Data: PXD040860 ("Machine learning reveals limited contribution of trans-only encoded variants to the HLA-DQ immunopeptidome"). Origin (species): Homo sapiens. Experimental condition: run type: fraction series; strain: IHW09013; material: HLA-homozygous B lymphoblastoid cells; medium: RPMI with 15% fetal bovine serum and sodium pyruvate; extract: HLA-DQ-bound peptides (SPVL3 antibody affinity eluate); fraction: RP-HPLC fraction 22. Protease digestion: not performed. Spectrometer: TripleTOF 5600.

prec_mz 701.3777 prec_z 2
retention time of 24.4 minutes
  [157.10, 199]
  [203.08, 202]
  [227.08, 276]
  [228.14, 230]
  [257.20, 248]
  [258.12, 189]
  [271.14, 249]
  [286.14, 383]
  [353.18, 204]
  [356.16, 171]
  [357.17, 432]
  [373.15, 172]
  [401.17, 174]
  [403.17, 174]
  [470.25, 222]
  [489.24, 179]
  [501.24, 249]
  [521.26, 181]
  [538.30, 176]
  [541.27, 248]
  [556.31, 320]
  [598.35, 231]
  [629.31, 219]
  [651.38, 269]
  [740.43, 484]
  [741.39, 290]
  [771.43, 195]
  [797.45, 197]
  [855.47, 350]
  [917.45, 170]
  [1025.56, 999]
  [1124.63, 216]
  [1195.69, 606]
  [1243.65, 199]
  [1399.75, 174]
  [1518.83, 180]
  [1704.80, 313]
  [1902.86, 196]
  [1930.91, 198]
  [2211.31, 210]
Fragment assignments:
b_3	286.14
b_4	357.17
b_5	470.25
b_6	598.35
b_7-H2O	651.38
b_8	740.43
b_9	855.47
b_11	1025.56
b_12	1124.63
b_13	1195.69
Sequence: DAVALKAADIGVAMG [99%]
Precursor error: +5.3 ppm | Explained intensity: 40% | Cleavages seen: 9 of 14 | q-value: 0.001 | Precursor neutral mass: 1400.741 Da